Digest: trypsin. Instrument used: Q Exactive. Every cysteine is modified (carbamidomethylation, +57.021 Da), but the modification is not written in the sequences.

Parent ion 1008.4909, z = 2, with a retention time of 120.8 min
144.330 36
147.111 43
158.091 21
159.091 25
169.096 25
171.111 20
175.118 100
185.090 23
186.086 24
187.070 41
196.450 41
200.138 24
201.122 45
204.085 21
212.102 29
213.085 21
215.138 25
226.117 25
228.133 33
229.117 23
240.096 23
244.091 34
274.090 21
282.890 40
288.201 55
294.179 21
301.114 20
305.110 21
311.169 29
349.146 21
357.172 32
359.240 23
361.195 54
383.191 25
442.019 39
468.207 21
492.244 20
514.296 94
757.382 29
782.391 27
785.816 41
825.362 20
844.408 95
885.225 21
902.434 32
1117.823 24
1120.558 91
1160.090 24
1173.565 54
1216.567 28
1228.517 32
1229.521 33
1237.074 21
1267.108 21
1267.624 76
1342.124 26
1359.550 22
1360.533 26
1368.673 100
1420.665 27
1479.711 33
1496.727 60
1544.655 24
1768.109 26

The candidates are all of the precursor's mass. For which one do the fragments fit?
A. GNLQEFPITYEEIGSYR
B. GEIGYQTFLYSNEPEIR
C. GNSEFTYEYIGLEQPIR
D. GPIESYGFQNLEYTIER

Candidate B. Matches among the b and y ions: 1 for A, 11 for B, 2 for C and 1 for D.

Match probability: 99%
Fragment matches: 175.118 = y1, 1368.673 = y11, 844.408 = y7, 514.296 = y4, 1120.558 = y9, 1267.624 = y10, 1496.727 = y12, 288.201 = y2, 187.070 = b2, 1479.711 = y12-NH3, 357.172 = b4, 757.382 = y6, 349.146 = internal GYQ, 158.091 = y1-NH3